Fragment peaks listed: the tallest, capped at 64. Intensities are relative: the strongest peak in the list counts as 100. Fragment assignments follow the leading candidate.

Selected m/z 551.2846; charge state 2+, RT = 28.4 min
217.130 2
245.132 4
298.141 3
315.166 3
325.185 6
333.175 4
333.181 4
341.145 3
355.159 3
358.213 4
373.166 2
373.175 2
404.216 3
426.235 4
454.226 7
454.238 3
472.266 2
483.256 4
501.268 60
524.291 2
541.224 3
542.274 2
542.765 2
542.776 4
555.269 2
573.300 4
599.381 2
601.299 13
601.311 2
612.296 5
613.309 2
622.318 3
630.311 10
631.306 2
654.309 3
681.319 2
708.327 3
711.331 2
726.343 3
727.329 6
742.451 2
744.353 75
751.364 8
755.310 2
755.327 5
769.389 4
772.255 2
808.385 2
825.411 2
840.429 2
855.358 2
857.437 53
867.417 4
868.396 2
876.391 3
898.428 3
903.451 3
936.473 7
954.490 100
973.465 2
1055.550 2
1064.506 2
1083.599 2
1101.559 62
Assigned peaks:
333.175  y3
404.216  y4
501.268  y5
630.311  y6
744.353  y7
857.437  y8
954.490  y9
245.132  b2
358.213  b3
601.299  b5
769.389  b7
898.428  b8
315.166  y3-H2O
483.256  y5-H2O
612.296  y6-H2O
726.343  y7-H2O
727.329  y7-NH3
936.473  y9-H2O
681.319  b6-NH3
573.300  a5
542.274  prec-H2O++
542.765  prec-NH3++
1101.559  prec
298.141  int EPA
325.185  int PIN
341.145  int NEP
355.159  int PAEG
622.318  int PINEPA
What it could be: {"FPINEPAEGK": "99%"}
PTMs: none | Elemental formula: C50H76N12O16 | Calculated monoisotopic mass: 1100.5502 Da | Matched intensity: 82% | Bonds covered: 8 of 9 | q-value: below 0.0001 | Precursor neutral mass: 1100.555 Da | Residues whose order the peaks leave open: G9-K10

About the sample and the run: The sample analysed here came from Chryseobacterium nematophagum. The sample: material: culture supernatant (secreted proteins); time: overnight culture; extract: TCA precipitation. Peptides were produced with trypsin as the protease. Acquired on timsTOF HT.